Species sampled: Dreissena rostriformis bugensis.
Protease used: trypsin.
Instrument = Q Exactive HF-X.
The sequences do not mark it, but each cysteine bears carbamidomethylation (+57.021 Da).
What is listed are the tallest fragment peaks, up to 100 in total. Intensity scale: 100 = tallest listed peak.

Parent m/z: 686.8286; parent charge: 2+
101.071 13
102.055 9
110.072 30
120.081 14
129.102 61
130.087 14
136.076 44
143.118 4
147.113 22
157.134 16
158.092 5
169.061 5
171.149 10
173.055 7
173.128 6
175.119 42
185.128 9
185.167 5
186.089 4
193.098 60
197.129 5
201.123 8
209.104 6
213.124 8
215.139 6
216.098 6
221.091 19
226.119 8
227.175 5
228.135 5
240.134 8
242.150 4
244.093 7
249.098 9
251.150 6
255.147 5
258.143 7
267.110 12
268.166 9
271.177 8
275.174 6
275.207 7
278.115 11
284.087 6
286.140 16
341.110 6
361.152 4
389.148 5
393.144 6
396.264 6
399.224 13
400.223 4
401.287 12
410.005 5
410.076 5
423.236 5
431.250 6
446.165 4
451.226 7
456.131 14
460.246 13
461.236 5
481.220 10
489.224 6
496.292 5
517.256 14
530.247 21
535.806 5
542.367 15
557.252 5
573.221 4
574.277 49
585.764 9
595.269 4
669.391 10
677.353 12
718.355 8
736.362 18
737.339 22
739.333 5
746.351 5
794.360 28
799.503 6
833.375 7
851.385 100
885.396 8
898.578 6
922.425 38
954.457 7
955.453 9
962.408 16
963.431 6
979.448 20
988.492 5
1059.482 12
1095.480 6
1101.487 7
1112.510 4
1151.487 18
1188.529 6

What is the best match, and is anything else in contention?
AIEHADFEGVER
Confidence: 0.99

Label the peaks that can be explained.
y(1) 175.119
y(4) 460.246
y(6) 736.362
y(7) 851.385
y(8) 922.425
y(9) 1059.482
y(9)++ 530.247
y(10) 1188.529
b(2) 185.128
b(4) 451.226
y(1)-NH3 158.092
y(6)-H2O 718.355
y(7)-H2O 833.375
y(10)-H2O++ 585.764
a(2) 157.134
a(4) 423.236
int(EGV) 286.140
imm. E 102.055
imm. H 110.072
imm. F 120.081

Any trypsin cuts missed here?
None were missed.

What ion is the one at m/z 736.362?
At m/z 736.362 the ion is y(6), which denotes the last 6 residues (FEGVER), charge 1+.

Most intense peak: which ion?
That's y(7) at m/z 851.385, in other words the last 7 residues (DFEGVER), charge 1+.